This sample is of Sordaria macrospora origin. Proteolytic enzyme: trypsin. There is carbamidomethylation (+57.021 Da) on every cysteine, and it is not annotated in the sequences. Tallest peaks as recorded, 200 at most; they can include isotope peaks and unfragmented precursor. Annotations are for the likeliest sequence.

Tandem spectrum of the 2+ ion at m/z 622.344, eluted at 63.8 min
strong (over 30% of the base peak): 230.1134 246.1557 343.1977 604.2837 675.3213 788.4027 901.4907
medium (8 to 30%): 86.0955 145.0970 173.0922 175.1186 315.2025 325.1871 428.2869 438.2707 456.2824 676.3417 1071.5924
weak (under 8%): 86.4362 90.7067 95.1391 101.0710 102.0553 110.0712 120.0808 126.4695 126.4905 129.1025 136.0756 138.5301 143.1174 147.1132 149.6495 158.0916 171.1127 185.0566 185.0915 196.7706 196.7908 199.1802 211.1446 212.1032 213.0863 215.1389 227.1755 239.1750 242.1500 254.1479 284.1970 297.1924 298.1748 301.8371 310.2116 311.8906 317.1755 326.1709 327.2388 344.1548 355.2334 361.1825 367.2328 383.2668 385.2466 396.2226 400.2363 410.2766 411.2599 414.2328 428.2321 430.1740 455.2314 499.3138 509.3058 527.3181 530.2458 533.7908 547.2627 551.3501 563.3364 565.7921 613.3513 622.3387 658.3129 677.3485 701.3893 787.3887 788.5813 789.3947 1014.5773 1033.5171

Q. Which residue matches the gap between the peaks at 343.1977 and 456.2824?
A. Spacing 113.0847 -> leucine or isoleucine (L/I), residue mass 113.0841.

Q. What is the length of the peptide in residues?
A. The peptide is 12 residues long.

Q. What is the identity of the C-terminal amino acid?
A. R, arginine.

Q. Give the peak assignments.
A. 86.10 is imm(L/I); 143.12 is int GL-CO; 145.10 is a2; 158.09 is y1-NH3; 171.11 is int GL; 173.09 is b2; 175.12 is y1; 199.18 is int LI-CO; 212.10 is b3-H2O; 227.18 is int LI; 230.11 is b3; 242.15 is int AGL; 246.16 is y2; 284.20 is int GLI; 315.20 is a4; 325.19 is b4-H2O; 343.20 is b4; 344.15 is y3-NH3; 355.23 is int AGLI; 361.18 is y3; 428.23 is int IAGW; 428.29 is a5; 430.17 is int AGWD; 438.27 is b5-H2O; 456.28 is b5; 547.26 is y4; 551.35 is b6-H2O; 604.28 is y5; 622.34 is prec^2; 675.32 is y6; 788.40 is y7; 901.49 is y8; 1014.58 is y9; 1071.59 is y10

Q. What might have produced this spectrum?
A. TAGLIIAGWDAR
Match confidence: near certain
Not ruled out: none in contention

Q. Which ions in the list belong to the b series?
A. b2, b3, b4 and b5.